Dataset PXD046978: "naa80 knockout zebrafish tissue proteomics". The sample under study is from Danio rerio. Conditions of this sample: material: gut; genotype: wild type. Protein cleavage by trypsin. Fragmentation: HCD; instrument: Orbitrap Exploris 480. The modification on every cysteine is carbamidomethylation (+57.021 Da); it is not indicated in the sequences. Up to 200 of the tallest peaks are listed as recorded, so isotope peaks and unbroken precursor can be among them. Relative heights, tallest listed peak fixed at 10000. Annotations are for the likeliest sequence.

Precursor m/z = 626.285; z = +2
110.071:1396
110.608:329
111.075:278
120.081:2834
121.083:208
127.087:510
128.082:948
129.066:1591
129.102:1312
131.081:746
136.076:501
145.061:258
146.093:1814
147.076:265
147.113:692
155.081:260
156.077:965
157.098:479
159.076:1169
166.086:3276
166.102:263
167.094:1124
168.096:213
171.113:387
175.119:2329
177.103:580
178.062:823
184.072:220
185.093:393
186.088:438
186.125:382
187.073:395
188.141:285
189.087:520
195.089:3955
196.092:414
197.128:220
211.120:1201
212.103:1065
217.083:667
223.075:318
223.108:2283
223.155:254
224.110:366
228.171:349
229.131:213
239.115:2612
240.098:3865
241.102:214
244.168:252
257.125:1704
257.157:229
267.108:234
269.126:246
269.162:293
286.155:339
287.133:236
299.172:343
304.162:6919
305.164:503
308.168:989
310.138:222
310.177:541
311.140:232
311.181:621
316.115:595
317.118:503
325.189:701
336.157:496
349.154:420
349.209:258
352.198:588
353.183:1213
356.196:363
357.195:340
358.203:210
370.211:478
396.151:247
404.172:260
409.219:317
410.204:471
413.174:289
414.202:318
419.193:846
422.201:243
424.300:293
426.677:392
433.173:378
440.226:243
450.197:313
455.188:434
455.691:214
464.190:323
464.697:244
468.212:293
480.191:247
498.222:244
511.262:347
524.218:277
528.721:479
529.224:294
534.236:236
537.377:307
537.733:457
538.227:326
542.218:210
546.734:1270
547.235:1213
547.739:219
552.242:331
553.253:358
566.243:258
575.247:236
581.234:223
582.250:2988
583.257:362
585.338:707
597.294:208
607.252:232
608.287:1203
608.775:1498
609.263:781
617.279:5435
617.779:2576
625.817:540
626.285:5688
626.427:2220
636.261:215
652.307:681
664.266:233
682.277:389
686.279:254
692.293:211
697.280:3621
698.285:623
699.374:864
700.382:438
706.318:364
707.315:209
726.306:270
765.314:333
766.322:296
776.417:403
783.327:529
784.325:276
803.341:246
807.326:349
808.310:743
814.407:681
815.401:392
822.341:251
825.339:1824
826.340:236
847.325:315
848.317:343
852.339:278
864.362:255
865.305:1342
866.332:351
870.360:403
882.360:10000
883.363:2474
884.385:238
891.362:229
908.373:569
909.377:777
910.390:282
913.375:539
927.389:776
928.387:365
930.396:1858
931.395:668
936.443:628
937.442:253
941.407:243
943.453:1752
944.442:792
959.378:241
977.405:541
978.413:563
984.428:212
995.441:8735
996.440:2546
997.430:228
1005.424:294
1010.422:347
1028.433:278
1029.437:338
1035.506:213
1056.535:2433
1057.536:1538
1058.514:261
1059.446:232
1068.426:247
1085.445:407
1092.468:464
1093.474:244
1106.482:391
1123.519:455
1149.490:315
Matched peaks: 882.360 y7+ | 995.441 y8+ | 304.162 y2+ | 626.285 parent++ | 617.279 parent-H2O++ | 240.098 b2-NH3+ | 697.280 y5+ | 582.250 y4+ | 239.115 b2-H2O+ | 617.779 parent-H2O++ isotope | 996.440 y8+ isotope | 883.363 y7+ isotope | 175.119 y1+ | 930.396 b8-H2O+ | 825.339 y6+ | 257.125 b2+ | 353.183 b3-NH3+ | 419.193 y3+ | 808.310 y6-NH3+ | 652.307 b6-H2O+ | 931.395 b8-H2O+ isotope | 698.285 y5+ isotope | 352.198 b3-H2O+ | 978.413 y8-NH3+ | 305.164 y2+ isotope | 136.076 imm(Y) | 370.211 b3+ | 410.204 b4-NH3+ | 186.088 int(GQ) | 1106.482 y9-NH3+ | 171.113 int(LG) | 433.173 y7-NH3++ | 583.257 y4+ isotope | 553.253 y9-H2O++ | 807.326 y6-H2O+ | 299.172 int(QLG) | 286.155 y2-H2O+ | 414.202 int(LGQD) | 409.219 b4-H2O+ | 413.174 y6++ | 404.172 y6-H2O++ | 498.222 y8++ | 287.133 y2-NH3+ | 826.340 y6+ isotope | 1059.446 b9-H2O+ | 241.102 b2-NH3+ isotope | 229.131 a2+
Best match: QQLGQDYDER [99%]
Modifications: none; Formula: C51H78N16O21; Share of listed intensity explained: 47%; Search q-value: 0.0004; From protein: Prohibitin (phb2b, F1R9C6); Taxon: Danio rerio; Precursor neutral mass: 1250.555 Da; Peptide ends: one end was not made by the enzyme; Stretches of unproven order: none